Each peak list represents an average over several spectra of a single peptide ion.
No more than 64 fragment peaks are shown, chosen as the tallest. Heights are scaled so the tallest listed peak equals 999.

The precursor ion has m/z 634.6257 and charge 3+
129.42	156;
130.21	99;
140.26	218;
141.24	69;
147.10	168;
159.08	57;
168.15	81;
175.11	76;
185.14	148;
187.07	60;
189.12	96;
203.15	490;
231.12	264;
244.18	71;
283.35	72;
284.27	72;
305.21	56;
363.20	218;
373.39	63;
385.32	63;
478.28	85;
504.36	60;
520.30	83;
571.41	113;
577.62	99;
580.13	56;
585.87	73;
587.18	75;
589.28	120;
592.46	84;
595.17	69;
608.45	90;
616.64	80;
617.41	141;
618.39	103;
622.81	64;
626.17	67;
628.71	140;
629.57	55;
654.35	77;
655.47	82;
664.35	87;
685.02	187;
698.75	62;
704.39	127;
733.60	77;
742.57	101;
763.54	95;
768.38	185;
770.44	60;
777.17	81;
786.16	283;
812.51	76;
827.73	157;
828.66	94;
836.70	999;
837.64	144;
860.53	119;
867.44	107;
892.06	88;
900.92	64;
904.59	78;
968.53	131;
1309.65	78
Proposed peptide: TETSDNTHRPVWDSEK - near certain
PTMs: none
Molecular formula: C79H120N24O31
Calculated mass: 1900.8551 Da
Cleavages seen: 12 of 15
Peak identities: y1 (147.10); Imm-W (159.08); a2 (203.15); b2 (231.12); y3 (363.20); y9³⁺ (385.32); y4 (478.28); y9²⁺ (577.62); p-H2O³⁺ (628.71); y5 (664.35); y11²⁺ (685.02); y12²⁺ (742.57); y6 (763.54); b13²⁺ (770.44); y13²⁺ (786.16); y14²⁺ (836.70); y7 (860.53); y15-H2O²⁺ (892.06); y15²⁺ (900.92)

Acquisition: Organism: Zea mays. Fragmentation = HCD. Fragment tolerance: 0.5 m/z.